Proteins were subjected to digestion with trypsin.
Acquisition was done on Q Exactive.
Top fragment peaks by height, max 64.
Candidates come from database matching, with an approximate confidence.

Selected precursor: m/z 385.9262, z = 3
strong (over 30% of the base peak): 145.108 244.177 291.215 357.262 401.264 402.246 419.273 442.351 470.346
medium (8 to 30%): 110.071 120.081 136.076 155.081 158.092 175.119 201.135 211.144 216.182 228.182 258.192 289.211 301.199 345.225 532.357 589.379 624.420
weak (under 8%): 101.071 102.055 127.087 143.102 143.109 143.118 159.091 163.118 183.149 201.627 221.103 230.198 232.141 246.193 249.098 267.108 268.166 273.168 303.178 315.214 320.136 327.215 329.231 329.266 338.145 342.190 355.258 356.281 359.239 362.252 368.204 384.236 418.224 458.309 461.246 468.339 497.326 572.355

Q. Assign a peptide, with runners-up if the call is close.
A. [+144.1021]-VLLPGLQK[+144.1021] [0.99]

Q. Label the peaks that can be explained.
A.
| m/z | ion |
|---|---|
| 101.071 | imm(Q) |
| 127.087 | internal-PG-CO |
| 145.108 | tag ion |
| 155.081 | internal-PG |
| 183.149 | internal-LP-CO |
| 201.627 | y2-NH3²⁺ |
| 211.144 | internal-LP |
| 216.182 | a1 |
| 244.177 | b1 |
| 268.166 | internal-LPG |
| 291.215 | y1 |
| 329.266 | a2 |
| 357.262 | b2 |
| 401.264 | y2-H2O |
| 402.246 | y2-NH3 |
| 419.273 | y2 |
| 442.351 | a3 |
| 470.346 | b3 |
| 532.357 | y3 |
| 572.355 | y4-NH3 |
| 589.379 | y4 |
| 624.420 | b5 |

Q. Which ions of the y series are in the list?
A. y1, y2, y3 and y4.

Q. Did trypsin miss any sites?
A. Count: 0.

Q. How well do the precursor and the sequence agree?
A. The m/z should be 385.9283 in theory, so the error is -5.4 ppm.

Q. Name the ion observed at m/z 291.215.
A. m/z 291.215 is y1: the last residue (K), charge 1+.